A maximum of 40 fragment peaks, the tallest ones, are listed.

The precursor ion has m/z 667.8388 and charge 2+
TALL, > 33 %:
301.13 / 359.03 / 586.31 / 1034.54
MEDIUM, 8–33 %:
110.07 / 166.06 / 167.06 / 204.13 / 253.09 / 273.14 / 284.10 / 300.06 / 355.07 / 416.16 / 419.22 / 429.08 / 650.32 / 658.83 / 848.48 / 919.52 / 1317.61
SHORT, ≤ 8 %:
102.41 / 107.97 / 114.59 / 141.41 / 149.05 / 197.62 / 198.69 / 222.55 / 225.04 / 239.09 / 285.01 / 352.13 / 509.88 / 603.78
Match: YHDATSKLSQGK
Conf.: 0.99
Modifications: none
Formula: C57H91N17O20
Monoisotopic mass: 1333.6626 Da
Explained intensity: 58%
Precursor neutral mass: 1333.663 Da
Order not shown by the fragments: T5-L8, S9-Q10, G11-K12
Interpreted peaks: imm H 110.07; y2 204.13; int. HD 253.09; a2 273.14; b2 301.13; b3 416.16; y4 419.22; y11^2+ 586.31; precursor-H2O^2+ 658.83; y8 848.48; y9 919.52; y10 1034.54

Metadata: Derived from Arabidopsis thaliana. Recorded for this sample: extract: in-gel trypsin digest. Protein cleavage by trypsin. Instrument for these spectra: Q Exactive.